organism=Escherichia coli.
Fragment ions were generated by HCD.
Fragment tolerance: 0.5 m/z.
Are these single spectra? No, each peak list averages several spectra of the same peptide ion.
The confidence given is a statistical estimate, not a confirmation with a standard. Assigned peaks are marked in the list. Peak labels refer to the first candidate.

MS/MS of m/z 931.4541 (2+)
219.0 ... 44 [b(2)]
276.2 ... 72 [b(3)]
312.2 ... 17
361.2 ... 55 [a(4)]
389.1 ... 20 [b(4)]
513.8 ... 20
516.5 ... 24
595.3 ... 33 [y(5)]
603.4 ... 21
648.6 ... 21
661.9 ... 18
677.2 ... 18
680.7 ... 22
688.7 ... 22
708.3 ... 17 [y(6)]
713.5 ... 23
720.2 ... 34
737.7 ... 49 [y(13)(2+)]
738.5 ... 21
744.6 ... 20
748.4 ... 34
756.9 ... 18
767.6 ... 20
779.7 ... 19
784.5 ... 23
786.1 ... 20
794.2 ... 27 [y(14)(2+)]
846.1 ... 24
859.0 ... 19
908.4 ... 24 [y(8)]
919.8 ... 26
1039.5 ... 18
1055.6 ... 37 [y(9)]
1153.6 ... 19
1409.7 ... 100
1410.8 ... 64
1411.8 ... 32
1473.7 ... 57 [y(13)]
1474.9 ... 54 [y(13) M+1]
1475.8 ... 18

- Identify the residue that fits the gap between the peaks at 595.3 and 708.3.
  The difference is 113.0, which corresponds to leucine or isoleucine (L/I), residue mass 113.1.

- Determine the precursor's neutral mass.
  1860.894 Da, the result of (m/z minus 1.00728) times 2.

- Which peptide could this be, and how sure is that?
  AM(+15.99)GIPSSM(+15.99)FTVIFAMAR
P(correct): 99%
Other contenders: none found

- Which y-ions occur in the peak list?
  y5, y6, y8, y9, y13 and y14.

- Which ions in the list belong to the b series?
  b2, b3 and b4.

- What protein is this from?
  Citrate synthase (gltA, P0ABH7), residues 372 to 388.